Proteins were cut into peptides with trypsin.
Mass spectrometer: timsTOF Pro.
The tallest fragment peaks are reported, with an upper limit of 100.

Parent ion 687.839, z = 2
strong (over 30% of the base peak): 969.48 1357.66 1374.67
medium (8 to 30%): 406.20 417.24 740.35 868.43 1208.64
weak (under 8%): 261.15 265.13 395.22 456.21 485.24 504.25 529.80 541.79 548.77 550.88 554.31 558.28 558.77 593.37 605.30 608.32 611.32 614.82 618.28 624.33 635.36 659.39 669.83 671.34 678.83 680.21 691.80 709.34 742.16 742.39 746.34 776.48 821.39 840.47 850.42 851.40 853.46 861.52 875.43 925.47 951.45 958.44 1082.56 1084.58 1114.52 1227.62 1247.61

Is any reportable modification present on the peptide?
No, there is none to report.

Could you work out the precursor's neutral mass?
Result 1373.663 Da; calc: (m/z − 1.00728) × 2.

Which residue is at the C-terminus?
E, that is, glutamate.

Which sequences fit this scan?
EYITQEGHRLE (confident)

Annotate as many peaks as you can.
261.15: y2
417.24: y3
554.31: y4
611.32: y5
740.35: y6
868.43: y7
969.48: y8
485.24: y8++
1082.56: y9
541.79: y9++
406.20: b3
958.44: b8
1114.52: b9
1227.62: b10
850.42: y7-H2O
851.40: y7-NH3
618.28: b5-NH3
746.34: b6-H2O
548.77: b9-H2O++
605.30: b10-H2O++
678.83: prec-H2O++
1374.67: prec

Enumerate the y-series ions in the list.
y2, y3, y4, y5, y6, y7, y8 and y9.

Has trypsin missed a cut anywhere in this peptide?
1 in total, after R9.

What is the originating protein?
SAGA-associated factor 29 (AM588_10007196, A0A0W8DNL8), residues 148 to 158 (shared; other genes: 1).